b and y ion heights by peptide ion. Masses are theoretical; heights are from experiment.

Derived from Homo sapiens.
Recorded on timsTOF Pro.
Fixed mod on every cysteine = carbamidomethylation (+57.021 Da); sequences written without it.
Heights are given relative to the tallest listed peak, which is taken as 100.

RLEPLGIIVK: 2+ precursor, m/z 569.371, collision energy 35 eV
359.265(54) [y3],399.235(28) [b3],529.371(47) [y5],609.372(52) [b5],642.455(25) [y6],
666.393(100) [b6],779.477(87) [b7],868.550(41) [y8],892.561(58) [b8],991.630(52) [b9]

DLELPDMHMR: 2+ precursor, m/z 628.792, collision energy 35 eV
229.118(45) [b2],358.161(33) [b3],471.245(32) [b4],574.259(31) [y4],689.286(34) [y5],
786.339(100) [y6],899.423(33) [y7],1028.465(25) [y8]

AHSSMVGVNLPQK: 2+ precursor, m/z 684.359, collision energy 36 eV
275.171(7) [y2],372.224(51) [y3],485.308(100) [y4],514.208(46) [b5],599.351(45) [y5],
613.276(46) [b6],670.298(7) [b7],698.420(7) [y6],755.441(37) [y7],769.366(79) [b8],
854.509(71) [y8],883.409(99) [b9],985.550(52) [y9],996.493(57) [b10],1072.582(55) [y10],
1159.614(58) [y11]

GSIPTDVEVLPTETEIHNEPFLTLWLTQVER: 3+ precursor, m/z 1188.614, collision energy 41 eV
403.230(52) [y3],456.245(39) [b5],670.341(100) [b7],745.420(50) [y6],799.383(24) [b8],
898.452(34) [b9],1011.536(22) [b10],1031.502(65) [b19²⁺],1277.153(41) [y21²⁺],1447.750(61) [y24²⁺]